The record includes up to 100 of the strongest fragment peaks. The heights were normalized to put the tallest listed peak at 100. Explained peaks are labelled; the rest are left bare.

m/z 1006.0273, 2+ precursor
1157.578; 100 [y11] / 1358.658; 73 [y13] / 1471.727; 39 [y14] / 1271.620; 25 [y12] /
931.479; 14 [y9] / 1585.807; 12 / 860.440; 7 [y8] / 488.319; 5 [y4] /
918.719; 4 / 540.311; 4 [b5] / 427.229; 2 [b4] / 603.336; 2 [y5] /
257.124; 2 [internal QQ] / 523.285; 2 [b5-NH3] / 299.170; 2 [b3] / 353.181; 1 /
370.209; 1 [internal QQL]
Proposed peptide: AVQQLLSNPEAGAEDTVLR
Confidence: 99%
Could also be: none found
Modified residues: none; Calculated monoisotopic mass: 2010.0382 Da; Precursor mass error: +0.9 ppm; Intensity explained: 94%; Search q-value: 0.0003; From protein: Uncharacterized protein (CHLRE_12g520600v5, A8J5Y7); Position in protein: 146-164; Protein's organism: Chlamydomonas reinhardtii; Order not fixed by the main ion series: A1-Q3, P9-E10, G12-E14, T16-R19

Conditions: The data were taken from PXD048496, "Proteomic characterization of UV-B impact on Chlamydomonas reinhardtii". The sample was taken from Chlamydomonas reinhardtii. Conditions of this sample: material: cells, membrane-enriched pellet; treatment: control (UV-B blocked); time: 16 h; medium: High Salt Medium. The digest was prepared with trypsin. Spectra from Q Exactive HF.